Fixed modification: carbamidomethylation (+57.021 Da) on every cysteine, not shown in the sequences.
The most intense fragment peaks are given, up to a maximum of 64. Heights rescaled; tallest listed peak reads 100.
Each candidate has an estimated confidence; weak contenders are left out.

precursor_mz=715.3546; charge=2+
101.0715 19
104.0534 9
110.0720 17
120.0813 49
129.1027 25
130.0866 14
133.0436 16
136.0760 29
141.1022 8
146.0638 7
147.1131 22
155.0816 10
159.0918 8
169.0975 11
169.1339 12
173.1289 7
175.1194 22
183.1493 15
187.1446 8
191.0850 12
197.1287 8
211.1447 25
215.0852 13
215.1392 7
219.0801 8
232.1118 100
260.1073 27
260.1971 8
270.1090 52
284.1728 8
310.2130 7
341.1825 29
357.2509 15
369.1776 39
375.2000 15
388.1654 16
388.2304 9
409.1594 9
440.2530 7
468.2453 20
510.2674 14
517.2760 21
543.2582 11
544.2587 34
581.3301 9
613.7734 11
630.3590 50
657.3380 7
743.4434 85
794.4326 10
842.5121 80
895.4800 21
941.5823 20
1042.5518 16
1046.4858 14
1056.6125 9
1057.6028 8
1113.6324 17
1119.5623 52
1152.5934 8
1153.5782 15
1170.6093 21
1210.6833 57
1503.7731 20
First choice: CVQFTYEELIK
Estimated confidence: 0.99
Formula: C65H100N14O20S
Precursor mass error: -0.9 ppm
Measured neutral mass: 1428.695 Da
Order not fixed by the main ion series: C1-V2, Y6-L9
Assigned peaks:
101.0715 19 Q immonium
104.0534 9 n/a
110.0720 17 n/a
120.0813 49 F immonium
129.1027 25 y1-H2O
130.0866 14 y1-NH3
133.0436 16 a1
136.0760 29 Y immonium
141.1022 8 n/a
146.0638 7 n/a
147.1131 22 y1
155.0816 10 n/a
159.0918 8 n/a
169.0975 11 n/a
169.1339 12 n/a
173.1289 7 n/a
175.1194 22 n/a
183.1493 15 n/a
187.1446 8 n/a
191.0850 12 n/a
197.1287 8 n/a
211.1447 25 n/a
215.0852 13 n/a
215.1392 7 n/a
219.0801 8 n/a
232.1118 100 a2
260.1073 27 b2
260.1971 8 y2
270.1090 52 n/a
284.1728 8 n/a
310.2130 7 n/a
341.1825 29 n/a
357.2509 15 n/a
369.1776 39 n/a
375.2000 15 n/a
388.1654 16 b3
388.2304 9 n/a
409.1594 9 n/a
440.2530 7 n/a
468.2453 20 n/a
510.2674 14 n/a
517.2760 21 n/a
543.2582 11 n/a
544.2587 34 n/a
581.3301 9 n/a
613.7734 11 n/a
630.3590 50 n/a
657.3380 7 n/a
743.4434 85 n/a
794.4326 10 y6
842.5121 80 n/a
895.4800 21 y7
941.5823 20 n/a
1042.5518 16 y8
1046.4858 14 n/a
1056.6125 9 n/a
1057.6028 8 n/a
1113.6324 17 n/a
1119.5623 52 n/a
1152.5934 8 y9-H2O
1153.5782 15 y9-NH3
1170.6093 21 y9
1210.6833 57 n/a
1503.7731 20 n/a

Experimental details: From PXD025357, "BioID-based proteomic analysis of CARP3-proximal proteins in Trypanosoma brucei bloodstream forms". The sample analysed here came from Trypanosoma brucei. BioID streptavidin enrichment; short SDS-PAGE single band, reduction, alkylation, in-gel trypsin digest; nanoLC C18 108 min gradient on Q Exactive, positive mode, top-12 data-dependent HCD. The sample: material: cells; time: bloodstream form. For digestion, trypsin was used. Spectra from Q Exactive. Multiply charged fragments may be listed at their singly charged m/z, since the data were charge-deconvoluted.